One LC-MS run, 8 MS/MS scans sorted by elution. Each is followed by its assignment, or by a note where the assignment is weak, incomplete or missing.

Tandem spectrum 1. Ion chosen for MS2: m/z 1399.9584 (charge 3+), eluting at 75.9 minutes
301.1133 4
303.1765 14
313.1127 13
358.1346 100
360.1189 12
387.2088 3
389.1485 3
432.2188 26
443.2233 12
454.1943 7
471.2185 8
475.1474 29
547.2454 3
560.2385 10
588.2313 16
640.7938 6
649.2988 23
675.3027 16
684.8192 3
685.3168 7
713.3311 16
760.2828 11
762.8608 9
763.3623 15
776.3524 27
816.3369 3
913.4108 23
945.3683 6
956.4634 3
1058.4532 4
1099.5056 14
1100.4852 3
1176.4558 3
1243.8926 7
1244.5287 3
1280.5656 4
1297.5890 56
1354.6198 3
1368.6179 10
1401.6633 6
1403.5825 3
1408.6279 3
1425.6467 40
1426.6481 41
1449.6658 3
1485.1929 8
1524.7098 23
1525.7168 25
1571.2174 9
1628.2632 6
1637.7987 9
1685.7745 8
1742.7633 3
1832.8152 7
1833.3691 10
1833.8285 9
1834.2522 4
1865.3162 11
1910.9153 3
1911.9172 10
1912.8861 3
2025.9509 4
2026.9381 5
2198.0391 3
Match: AGGD[Carbamidomethyl]LPM[Oxidation]DDIGDATNEEVEGLDC[Carbamidomethyl]LIVGAPTWHTGADEQR
Reliability: 20%
Also possible: [Carbamidomethyl]-AGGDLPM[Oxidation]DDIGDATNEEVEGLDC[Carbamidomethyl]LIVGAPTWHTGADEQR, probability 15%
Labelled peaks for the first candidate:
301.1133 4 ?
303.1765 14 y2
313.1127 13 ?
358.1346 100 b4
360.1189 12 internal-PM[Oxidation]D
387.2088 3 ?
389.1485 3 internal-LDC[Carbamidomethyl]
432.2188 26 y3
443.2233 12 a5
454.1943 7 ?
471.2185 8 b5
475.1474 29 internal-PM[Oxidation]DD
547.2454 3 y4
560.2385 10 ?
588.2313 16 internal-PM[Oxidation]DDI
640.7938 6 ?
649.2988 23 y11++
675.3027 16 y6
684.8192 3 y12++
685.3168 7 ?
713.3311 16 y13++
760.2828 11 ?
762.8608 9 y14++
763.3623 15 y14++ isotope
776.3524 27 y7
816.3369 3 ?
913.4108 23 y8
945.3683 6 b9
956.4634 3 ?
1058.4532 4 ?
1099.5056 14 ?
1100.4852 3 ?
1176.4558 3 ?
1243.8926 7 ?
1244.5287 3 ?
1280.5656 4 y11-NH3
1297.5890 56 y11
1354.6198 3 ?
1368.6179 10 y12
1401.6633 6 ?
1403.5825 3 ?
1408.6279 3 y13-NH3
1425.6467 40 y13
1426.6481 41 y13 isotope
1449.6658 3 ?
1485.1929 8 ?
1524.7098 23 y14
1525.7168 25 y14 isotope
1571.2174 9 ?
1628.2632 6 ?
1637.7987 9 y15
1685.7745 8 ?
1742.7633 3 ?
1832.8152 7 ?
1833.3691 10 ?
1833.8285 9 ?
1834.2522 4 ?
1865.3162 11 ?
1910.9153 3 y17
1911.9172 10 ?
1912.8861 3 ?
2025.9509 4 y18
2026.9381 5 y18 isotope
2198.0391 3 ?

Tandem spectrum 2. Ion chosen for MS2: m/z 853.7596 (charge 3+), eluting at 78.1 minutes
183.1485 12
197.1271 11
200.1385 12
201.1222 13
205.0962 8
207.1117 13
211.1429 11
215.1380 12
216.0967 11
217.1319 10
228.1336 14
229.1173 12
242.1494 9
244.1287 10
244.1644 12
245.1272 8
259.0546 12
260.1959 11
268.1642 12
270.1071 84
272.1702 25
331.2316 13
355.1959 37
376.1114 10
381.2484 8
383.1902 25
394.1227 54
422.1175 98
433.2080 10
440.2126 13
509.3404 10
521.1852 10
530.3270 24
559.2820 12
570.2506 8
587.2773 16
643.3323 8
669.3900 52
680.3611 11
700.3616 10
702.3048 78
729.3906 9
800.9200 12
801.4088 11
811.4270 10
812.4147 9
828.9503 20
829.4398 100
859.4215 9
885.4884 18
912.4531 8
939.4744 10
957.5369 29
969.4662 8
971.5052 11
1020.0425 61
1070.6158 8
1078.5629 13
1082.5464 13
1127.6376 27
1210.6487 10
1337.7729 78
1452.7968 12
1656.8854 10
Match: [Formyl]-DDYVPGDIGFDPLGLKPSDAQALK
Reliability: 80%
Also possible: none
Labelled peaks:
183.1485 12 internal-PL-CO
197.1271 11 internal-VP
200.1385 12 ?
201.1222 13 internal-DI-CO
205.0962 8 internal-GF
207.1117 13 ?
211.1429 11 internal-PL
215.1380 12 ?
216.0967 11 ?
217.1319 10 ?
228.1336 14 ?
229.1173 12 internal-DI
242.1494 9 ?
244.1287 10 ?
244.1644 12 ?
245.1272 8 ?
259.0546 12 b2
260.1959 11 y2
268.1642 12 internal-PLG
270.1071 84 internal-PGD
272.1702 25 ?
331.2316 13 y3
355.1959 37 ?
376.1114 10 ?
381.2484 8 internal-PLGL
383.1902 25 internal-PGDI
394.1227 54 a3
422.1175 98 b3
433.2080 10 internal-DIGF
440.2126 13 internal-PGDIG
509.3404 10 internal-PLGLK
521.1852 10 b4
530.3270 24 y5
559.2820 12 ?
570.2506 8 internal-PSDAQA
587.2773 16 internal-PGDIGF
643.3323 8 ?
669.3900 52 y13++
680.3611 11 ?
700.3616 10 ?
702.3048 78 ?
729.3906 9 ?
800.9200 12 ?
801.4088 11 ?
811.4270 10 y8-H2O
812.4147 9 y8-NH3
828.9503 20 y16++
829.4398 100 y8
859.4215 9 ?
885.4884 18 y17++
912.4531 8 ?
939.4744 10 ?
957.5369 29 y9
969.4662 8 ?
971.5052 11 y19++
1020.0425 61 y20++
1070.6158 8 y10
1078.5629 13 ?
1082.5464 13 ?
1127.6376 27 y11
1210.6487 10 ?
1337.7729 78 y13
1452.7968 12 y14
1656.8854 10 y16

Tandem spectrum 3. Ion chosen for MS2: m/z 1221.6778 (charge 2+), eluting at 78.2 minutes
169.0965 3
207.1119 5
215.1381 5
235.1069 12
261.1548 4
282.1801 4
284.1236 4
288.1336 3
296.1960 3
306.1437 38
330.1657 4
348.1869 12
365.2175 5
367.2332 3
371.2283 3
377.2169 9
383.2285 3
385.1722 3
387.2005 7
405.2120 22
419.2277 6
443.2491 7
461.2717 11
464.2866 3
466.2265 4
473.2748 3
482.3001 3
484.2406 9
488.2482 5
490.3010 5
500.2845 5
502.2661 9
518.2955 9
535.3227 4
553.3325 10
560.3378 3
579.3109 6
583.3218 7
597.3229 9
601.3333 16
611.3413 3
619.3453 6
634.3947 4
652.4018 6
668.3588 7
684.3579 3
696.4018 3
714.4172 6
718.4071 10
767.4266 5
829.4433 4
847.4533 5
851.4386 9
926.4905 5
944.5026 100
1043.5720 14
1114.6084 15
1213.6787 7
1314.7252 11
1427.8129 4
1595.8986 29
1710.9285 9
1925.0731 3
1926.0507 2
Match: not identified

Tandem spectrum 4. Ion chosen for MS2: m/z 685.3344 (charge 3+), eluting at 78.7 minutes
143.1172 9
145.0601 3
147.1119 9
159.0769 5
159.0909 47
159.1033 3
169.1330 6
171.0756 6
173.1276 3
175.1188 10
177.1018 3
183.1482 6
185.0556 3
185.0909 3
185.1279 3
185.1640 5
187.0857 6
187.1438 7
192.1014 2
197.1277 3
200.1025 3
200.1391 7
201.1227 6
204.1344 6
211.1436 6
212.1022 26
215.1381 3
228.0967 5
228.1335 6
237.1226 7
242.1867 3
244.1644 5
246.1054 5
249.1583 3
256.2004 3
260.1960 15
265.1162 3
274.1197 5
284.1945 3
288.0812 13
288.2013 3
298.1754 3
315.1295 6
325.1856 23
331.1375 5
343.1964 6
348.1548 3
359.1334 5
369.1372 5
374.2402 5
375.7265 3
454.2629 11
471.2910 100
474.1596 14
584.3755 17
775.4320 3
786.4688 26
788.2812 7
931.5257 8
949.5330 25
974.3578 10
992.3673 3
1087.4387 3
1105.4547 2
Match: SGTSWDD[Carbamidomethyl]WLYTTLPNLK
Reliability: 35%
Also possible: SGTSWD[Carbamidomethyl]DWLYTTLPNLK, probability 35%
Labelled peaks for the first candidate:
143.1172 9 ?
145.0601 3 b2
147.1119 9 y1
159.0769 5 internal-GT
159.0909 47 imm W
159.1033 3 ?
169.1330 6 ?
171.0756 6 ?
173.1276 3 ?
175.1188 10 ?
177.1018 3 ?
183.1482 6 internal-LP-CO
185.0556 3 ?
185.0909 3 ?
185.1279 3 ?
185.1640 5 ?
187.0857 6 ?
187.1438 7 internal-TL-CO
192.1014 2 ?
197.1277 3 internal-TL-H2O
200.1025 3 ?
200.1391 7 internal-NL-CO
201.1227 6 ?
204.1344 6 ?
211.1436 6 internal-LP
212.1022 26 internal-PN
215.1381 3 internal-TL
228.0967 5 b3-H2O
228.1335 6 internal-NL
237.1226 7 internal-YT-CO
242.1867 3 y2-H2O
244.1644 5 ?
246.1054 5 b3
249.1583 3 ?
256.2004 3 ?
260.1960 15 y2
265.1162 3 internal-YT
274.1197 5 internal-SW
284.1945 3 ?
288.0812 13 internal-DD[Carbamidomethyl]
288.2013 3 ?
298.1754 3 ?
315.1295 6 b4-H2O
325.1856 23 internal-LPN
331.1375 5 internal-D[Carbamidomethyl]W-CO
343.1964 6 ?
348.1548 3 ?
359.1334 5 internal-D[Carbamidomethyl]W
369.1372 5 ?
374.2402 5 y3
375.7265 3 ?
454.2629 11 y4-NH3
471.2910 100 y4
474.1596 14 internal-WDD[Carbamidomethyl]
584.3755 17 y5
775.4320 3 ?
786.4688 26 y7
788.2812 7 b7-H2O
931.5257 8 y8-H2O
949.5330 25 y8
974.3578 10 b8-H2O
992.3673 3 b8
1087.4387 3 b9-H2O
1105.4547 2 b9

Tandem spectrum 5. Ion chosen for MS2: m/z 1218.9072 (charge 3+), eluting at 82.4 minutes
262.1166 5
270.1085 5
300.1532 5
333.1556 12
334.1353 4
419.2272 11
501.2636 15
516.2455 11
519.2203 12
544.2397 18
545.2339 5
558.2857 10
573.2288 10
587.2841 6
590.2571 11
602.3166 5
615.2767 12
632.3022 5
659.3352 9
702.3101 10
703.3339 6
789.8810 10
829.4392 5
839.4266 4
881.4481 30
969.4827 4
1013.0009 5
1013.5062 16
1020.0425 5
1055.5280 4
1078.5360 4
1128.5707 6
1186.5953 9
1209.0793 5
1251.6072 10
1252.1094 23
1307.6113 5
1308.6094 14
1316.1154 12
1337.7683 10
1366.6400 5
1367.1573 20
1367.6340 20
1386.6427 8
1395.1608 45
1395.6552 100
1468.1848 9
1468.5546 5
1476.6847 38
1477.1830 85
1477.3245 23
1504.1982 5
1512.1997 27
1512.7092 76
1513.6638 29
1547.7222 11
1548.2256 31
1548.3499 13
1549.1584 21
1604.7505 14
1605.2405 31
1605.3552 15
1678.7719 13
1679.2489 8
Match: IN[Deamidated]AFNAAYGTESC[Carbamidomethyl]VMSFIVNRPSNEPGFYLER
Reliability: 90%
Also possible: none
Share of listed intensity explained: 65%
Bond coverage: 16 of 31
From protein: Multifunctional fusion protein (rbcS, Q9TK51)
Taxon: Phaeodactylum tricornutum
Labelled peaks:
262.1166 5 ?
270.1085 5 ?
300.1532 5 b3
333.1556 12 internal-AFN
334.1353 4 ?
419.2272 11 ?
501.2636 15 ?
516.2455 11 ?
519.2203 12 ?
544.2397 18 b5-NH3
545.2339 5 ?
558.2857 10 ?
573.2288 10 ?
587.2841 6 ?
590.2571 11 ?
602.3166 5 ?
615.2767 12 b6-NH3
632.3022 5 b6
659.3352 9 ?
702.3101 10 ?
703.3339 6 b7
789.8810 10 y13++
829.4392 5 ?
839.4266 4 y14++
881.4481 30 y7
969.4827 4 y16++
1013.0009 5 y17++
1013.5062 16 ?
1020.0425 5 ?
1055.5280 4 ?
1078.5360 4 y18++
1128.5707 6 ?
1186.5953 9 ?
1209.0793 5 ?
1251.6072 10 y21++
1252.1094 23 y21++ isotope
1307.6113 5 y22-NH3++
1308.6094 14 y11
1316.1154 12 y22++
1337.7683 10 ?
1366.6400 5 y23++
1367.1573 20 ?
1367.6340 20 ?
1386.6427 8 y24-NH3++
1395.1608 45 y24++
1395.6552 100 y24++ isotope
1468.1848 9 y25-NH3++
1468.5546 5 ?
1476.6847 38 y25++
1477.1830 85 y25++ isotope
1477.3245 23 ?
1504.1982 5 ?
1512.1997 27 y26++
1512.7092 76 y26++ isotope
1513.6638 29 ?
1547.7222 11 y27++
1548.2256 31 y27++ isotope
1548.3499 13 ?
1549.1584 21 ?
1604.7505 14 y28++
1605.2405 31 y28++ isotope
1605.3552 15 ?
1678.7719 13 ?
1679.2489 8 ?

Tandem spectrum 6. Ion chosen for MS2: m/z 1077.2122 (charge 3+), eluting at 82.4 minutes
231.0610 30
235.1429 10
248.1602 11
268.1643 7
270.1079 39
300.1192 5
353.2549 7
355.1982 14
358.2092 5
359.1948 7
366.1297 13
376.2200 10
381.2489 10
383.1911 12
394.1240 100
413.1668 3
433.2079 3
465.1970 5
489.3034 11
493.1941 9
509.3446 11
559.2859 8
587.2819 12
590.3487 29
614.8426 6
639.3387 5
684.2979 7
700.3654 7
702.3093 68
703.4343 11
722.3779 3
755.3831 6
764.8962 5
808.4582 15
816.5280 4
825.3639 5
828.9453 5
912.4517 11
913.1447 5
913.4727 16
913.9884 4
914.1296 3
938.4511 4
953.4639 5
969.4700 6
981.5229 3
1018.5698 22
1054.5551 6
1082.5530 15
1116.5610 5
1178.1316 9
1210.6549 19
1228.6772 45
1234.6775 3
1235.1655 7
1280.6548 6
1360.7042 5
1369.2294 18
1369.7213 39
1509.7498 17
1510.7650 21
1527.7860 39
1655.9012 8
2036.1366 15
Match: DDYVPGDLGFDPLGLKPSDPEE[Carbamidomethyl]LITLQTK
Reliability: 35%
Also possible: DDYVPGDLGFDPLGLKPSDPE[Carbamidomethyl]ELITLQTK, probability 35%
Labelled peaks for the first candidate:
231.0610 30 b2
235.1429 10 ?
248.1602 11 y2
268.1643 7 internal-PLG
270.1079 39 internal-PGD
300.1192 5 internal-PSD
353.2549 7 ?
355.1982 14 ?
358.2092 5 y3-H2O
359.1948 7 y3-NH3
366.1297 13 a3
376.2200 10 y3
381.2489 10 internal-PLGL
383.1911 12 internal-PGDL
394.1240 100 b3
413.1668 3 internal-PEE[Carbamidomethyl]
433.2079 3 internal-DLGF
465.1970 5 a4
489.3034 11 y4
493.1941 9 b4
509.3446 11 internal-PLGLK
559.2859 8 ?
587.2819 12 internal-PGDLGF
590.3487 29 y5
614.8426 6 y10++
639.3387 5 internal-PEE[Carbamidomethyl]LI
684.2979 7 ?
700.3654 7 ?
702.3093 68 ?
703.4343 11 y6
722.3779 3 ?
755.3831 6 y13-H2O++
764.8962 5 ?
808.4582 15 ?
816.5280 4 y7
825.3639 5 ?
828.9453 5 ?
912.4517 11 ?
913.1447 5 ?
913.4727 16 ?
913.9884 4 ?
914.1296 3 ?
938.4511 4 ?
953.4639 5 ?
969.4700 6 ?
981.5229 3 ?
1018.5698 22 y18++
1054.5551 6 ?
1082.5530 15 ?
1116.5610 5 ?
1178.1316 9 y21++
1210.6549 19 y10-H2O
1228.6772 45 y10
1234.6775 3 y22++
1235.1655 7 ?
1280.6548 6 ?
1360.7042 5 y25-NH3++
1369.2294 18 y25++
1369.7213 39 y25++ isotope
1509.7498 17 ?
1510.7650 21 y13-NH3
1527.7860 39 y13
1655.9012 8 y14
2036.1366 15 y18

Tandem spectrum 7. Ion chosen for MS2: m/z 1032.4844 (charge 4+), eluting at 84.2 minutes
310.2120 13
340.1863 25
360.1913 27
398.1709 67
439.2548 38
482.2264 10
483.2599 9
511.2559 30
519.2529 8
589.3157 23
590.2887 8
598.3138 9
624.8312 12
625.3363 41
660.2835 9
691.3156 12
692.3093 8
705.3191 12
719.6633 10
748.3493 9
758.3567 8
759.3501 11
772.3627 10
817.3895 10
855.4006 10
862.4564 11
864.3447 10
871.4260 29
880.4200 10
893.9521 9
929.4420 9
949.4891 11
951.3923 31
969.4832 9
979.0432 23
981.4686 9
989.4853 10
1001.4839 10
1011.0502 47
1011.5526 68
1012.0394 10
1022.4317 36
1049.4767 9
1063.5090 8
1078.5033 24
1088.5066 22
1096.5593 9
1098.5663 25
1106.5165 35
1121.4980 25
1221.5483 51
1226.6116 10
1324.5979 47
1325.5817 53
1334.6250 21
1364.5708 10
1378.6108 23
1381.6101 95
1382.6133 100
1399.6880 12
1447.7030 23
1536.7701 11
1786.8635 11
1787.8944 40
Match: YAYIIENDGFTEKAEAEGATFAAAVLPYVASC[Carbamidomethyl]NAED[Carbamidomethyl]AK
Reliability: 20%
Also possible: YAYIIENDGFTEKAEAEGATFAAAVLPYVASC[Carbamidomethyl]NAE[Carbamidomethyl]DAK, probability 20%
Labelled peaks for the first candidate:
310.2120 13 internal-VLP
340.1863 25 ?
360.1913 27 internal-PYV
398.1709 67 b3
439.2548 38 ?
482.2264 10 ?
483.2599 9 a4
511.2559 30 b4
519.2529 8 y4
589.3157 23 ?
590.2887 8 y5
598.3138 9 ?
624.8312 12 ?
625.3363 41 ?
660.2835 9 ?
691.3156 12 y12++
692.3093 8 ?
705.3191 12 ?
719.6633 10 ?
748.3493 9 ?
758.3567 8 ?
759.3501 11 ?
772.3627 10 ?
817.3895 10 ?
855.4006 10 ?
862.4564 11 ?
864.3447 10 y7
871.4260 29 ?
880.4200 10 ?
893.9521 9 ?
929.4420 9 ?
949.4891 11 ?
951.3923 31 y8
969.4832 9 ?
979.0432 23 ?
981.4686 9 ?
989.4853 10 ?
1001.4839 10 ?
1011.0502 47 ?
1011.5526 68 ?
1012.0394 10 ?
1022.4317 36 y9
1049.4767 9 ?
1063.5090 8 y20++
1078.5033 24 b20-H2O++
1088.5066 22 ?
1096.5593 9 ?
1098.5663 25 ?
1106.5165 35 ?
1121.4980 25 y10
1221.5483 51 ?
1226.6116 10 ?
1324.5979 47 ?
1325.5817 53 ?
1334.6250 21 ?
1364.5708 10 y12-NH3
1378.6108 23 ?
1381.6101 95 y12
1382.6133 100 y12 isotope
1399.6880 12 ?
1447.7030 23 ?
1536.7701 11 ?
1786.8635 11 ?
1787.8944 40 ?

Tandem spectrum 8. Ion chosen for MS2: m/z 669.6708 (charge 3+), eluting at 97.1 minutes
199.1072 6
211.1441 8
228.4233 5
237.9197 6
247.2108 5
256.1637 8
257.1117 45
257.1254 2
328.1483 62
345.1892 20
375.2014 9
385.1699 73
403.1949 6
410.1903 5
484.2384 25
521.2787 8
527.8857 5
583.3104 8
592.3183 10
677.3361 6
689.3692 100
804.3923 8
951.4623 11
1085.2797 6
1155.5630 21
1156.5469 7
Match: [Formyl]-DLAGVVAPTGFFDPAGFAAR
Reliability: 90%
Also possible: none
Share of listed intensity explained: 88%
Bond coverage: 12 of 19
From protein: Protein fucoxanthin chlorophyll a/c protein (Lhcx2, B7FR60)
Taxon: Phaeodactylum tricornutum
Labelled peaks:
199.1072 6 internal-PT
211.1441 8 ?
228.4233 5 ?
237.9197 6 ?
247.2108 5 ?
256.1637 8 internal-GVV
257.1117 45 b2
257.1254 2 ?
328.1483 62 b3
345.1892 20 y7++
375.2014 9 ?
385.1699 73 b4
403.1949 6 internal-PTGF
410.1903 5 ?
484.2384 25 b5
521.2787 8 y5
527.8857 5 ?
583.3104 8 b6
592.3183 10 y6
677.3361 6 y13++
689.3692 100 y7
804.3923 8 y8
951.4623 11 y9
1085.2797 6 ?
1155.5630 21 y11
1156.5469 7 ?

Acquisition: Source organism: Phaeodactylum tricornutum. Sample conditions: material: cells. enzyme=trypsin. Data were collected on Q Exactive Plus.